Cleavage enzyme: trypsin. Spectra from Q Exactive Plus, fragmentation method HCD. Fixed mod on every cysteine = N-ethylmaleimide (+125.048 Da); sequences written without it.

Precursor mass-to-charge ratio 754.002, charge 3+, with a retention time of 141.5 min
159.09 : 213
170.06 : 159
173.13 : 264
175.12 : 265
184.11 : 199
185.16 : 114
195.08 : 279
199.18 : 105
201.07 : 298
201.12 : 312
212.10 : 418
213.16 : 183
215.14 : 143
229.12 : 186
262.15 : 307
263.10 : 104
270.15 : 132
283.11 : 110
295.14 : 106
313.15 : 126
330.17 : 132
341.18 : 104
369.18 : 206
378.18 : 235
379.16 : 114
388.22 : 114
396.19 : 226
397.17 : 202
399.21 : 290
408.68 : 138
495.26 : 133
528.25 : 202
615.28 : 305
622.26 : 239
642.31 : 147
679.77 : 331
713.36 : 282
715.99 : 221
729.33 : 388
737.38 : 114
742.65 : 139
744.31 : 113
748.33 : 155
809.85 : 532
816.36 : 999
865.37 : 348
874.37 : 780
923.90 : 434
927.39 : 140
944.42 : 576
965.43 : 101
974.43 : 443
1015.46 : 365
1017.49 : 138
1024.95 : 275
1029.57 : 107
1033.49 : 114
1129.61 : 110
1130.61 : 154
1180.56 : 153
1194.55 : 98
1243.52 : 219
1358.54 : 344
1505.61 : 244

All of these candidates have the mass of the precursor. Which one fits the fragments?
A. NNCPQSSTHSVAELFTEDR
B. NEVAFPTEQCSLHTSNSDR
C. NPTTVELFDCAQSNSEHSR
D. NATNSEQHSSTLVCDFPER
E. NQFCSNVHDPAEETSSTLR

Best fit: C
Matched fragment ions of the b and y series: 1 for A, 4 for B, 24 for C, 1 for D and 1 for E.

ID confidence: firm
Marked peaks:
| m/z | ion |
|---|---|
| 173.13 | internal-TV-CO |
| 175.12 | y1 |
| 184.11 | a2 |
| 195.08 | b2-NH3 |
| 201.12 | internal-TV |
| 212.10 | b2 |
| 229.12 | internal-VE |
| 262.15 | y2 |
| 263.10 | internal-FD |
| 295.14 | b3-H2O |
| 313.15 | b3 |
| 330.17 | internal-TVE |
| 396.19 | b4-H2O |
| 397.17 | b4-NH3 |
| 399.21 | y3 |
| 408.68 | y7²⁺ |
| 495.26 | b5-H2O |
| 528.25 | y4 |
| 615.28 | y5 |
| 622.26 | y10²⁺ |
| 642.31 | b6 |
| 679.77 | y11²⁺ |
| 715.99 | y18³⁺ |
| 729.33 | y6 |
| 737.38 | b7-H2O |
| 744.31 | y12-H2O²⁺ |
| 748.33 | p-NH3³⁺ |
| 809.85 | y13²⁺ |
| 816.36 | y7 |
| 865.37 | y14-H2O²⁺ |
| 874.37 | y14²⁺ |
| 923.90 | y15²⁺ |
| 927.39 | y8-NH3 |
| 944.42 | y8 |
| 965.43 | y16-H2O²⁺ |
| 974.43 | y16²⁺ |
| 1015.46 | y9 |
| 1017.49 | b9 |
| 1024.95 | y17²⁺ |
| 1243.52 | y10 |
| 1358.54 | y11 |
| 1505.61 | y12 |